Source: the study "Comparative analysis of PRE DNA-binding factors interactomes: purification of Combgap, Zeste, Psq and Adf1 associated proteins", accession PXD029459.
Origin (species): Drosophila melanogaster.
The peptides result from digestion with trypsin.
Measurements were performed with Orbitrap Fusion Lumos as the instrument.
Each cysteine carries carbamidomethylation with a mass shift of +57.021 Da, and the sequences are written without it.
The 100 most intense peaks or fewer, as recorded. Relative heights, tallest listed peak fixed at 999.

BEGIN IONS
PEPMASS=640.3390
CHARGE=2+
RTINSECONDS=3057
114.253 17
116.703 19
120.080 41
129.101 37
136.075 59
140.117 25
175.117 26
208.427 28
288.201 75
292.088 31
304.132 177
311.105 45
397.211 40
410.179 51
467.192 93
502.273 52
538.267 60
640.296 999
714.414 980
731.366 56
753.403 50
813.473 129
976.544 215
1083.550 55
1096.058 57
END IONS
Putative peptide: GVM[+15.9949]YVPLTDLR, probability 99%
Modifications: oxidation on M3
Calculated mass: 1278.6642 Da
Share of listed intensity explained: 54%
Bonds covered: 5 of 10
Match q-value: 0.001
Measured neutral mass: 1278.663 Da
Cleavage: one end was not made by the enzyme
Residues the ladder does not order: G1-M3, P6-D9
Annotation: 129.10 [a2+], 136.08 [imm Y], 175.12 [y1+], 288.20 [y2+], 304.13 [b3+], 311.11 [int M[+15.9949]Y], 467.19 [b4+], 714.41 [y6+], 813.47 [y7+], 976.54 [y8+]